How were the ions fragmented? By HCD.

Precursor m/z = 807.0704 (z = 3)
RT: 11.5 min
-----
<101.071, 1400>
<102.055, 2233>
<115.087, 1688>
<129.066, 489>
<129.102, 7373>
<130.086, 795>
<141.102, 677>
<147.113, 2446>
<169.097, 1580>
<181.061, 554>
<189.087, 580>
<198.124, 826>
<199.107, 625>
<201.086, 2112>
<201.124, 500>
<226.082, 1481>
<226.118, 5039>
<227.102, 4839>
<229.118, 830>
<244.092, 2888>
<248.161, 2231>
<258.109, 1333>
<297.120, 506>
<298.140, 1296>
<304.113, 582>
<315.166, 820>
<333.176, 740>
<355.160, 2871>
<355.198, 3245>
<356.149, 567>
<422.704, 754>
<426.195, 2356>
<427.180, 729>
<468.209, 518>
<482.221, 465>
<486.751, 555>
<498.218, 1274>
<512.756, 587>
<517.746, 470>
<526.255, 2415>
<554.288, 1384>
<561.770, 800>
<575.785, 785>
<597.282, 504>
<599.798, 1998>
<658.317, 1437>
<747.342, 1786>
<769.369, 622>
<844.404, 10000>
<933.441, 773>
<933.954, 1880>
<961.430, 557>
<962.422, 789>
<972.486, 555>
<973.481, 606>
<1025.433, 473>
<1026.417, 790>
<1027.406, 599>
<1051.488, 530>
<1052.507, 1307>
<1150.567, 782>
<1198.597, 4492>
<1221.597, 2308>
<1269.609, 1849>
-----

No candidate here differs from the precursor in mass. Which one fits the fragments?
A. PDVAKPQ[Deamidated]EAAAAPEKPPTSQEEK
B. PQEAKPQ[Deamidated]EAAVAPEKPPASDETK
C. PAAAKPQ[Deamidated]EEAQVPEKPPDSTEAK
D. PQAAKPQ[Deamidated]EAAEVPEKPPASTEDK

Pick B, PQEAKPQ[Deamidated]EAAVAPEKPPASDETK.

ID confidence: 99%
Labelled peaks:
101.071,imm(Q)
102.055,imm(E)
129.102,y1-18
130.086,y1-17
141.102,AP-28 internal
147.113,y1
169.097,AP internal
198.124,a2
199.107,PQ[Deamidated]-28 internal
201.086,EA internal
226.118,b2
227.102,PQ[Deamidated] internal
248.161,y2
258.109,QE internal
298.140,APE internal
355.160,b3
355.198,KPQ[Deamidated] internal
422.704,y8(2+)
426.195,b4
427.180,PQ[Deamidated]EA internal
468.209,PPASD internal
482.221,b9-17(2+)
486.751,y9(2+)
498.218,PQ[Deamidated]EAA internal
517.746,b10-17(2+)
526.255,b10(2+)
554.288,b5
575.785,b11(2+)
597.282,PQ[Deamidated]EAAV internal
599.798,y11(2+)
747.342,y7
844.404,y8
933.441,y18(2+)
972.486,y9
1051.488,b10
1150.567,b11
1198.597,y11
1221.597,b12
1269.609,y12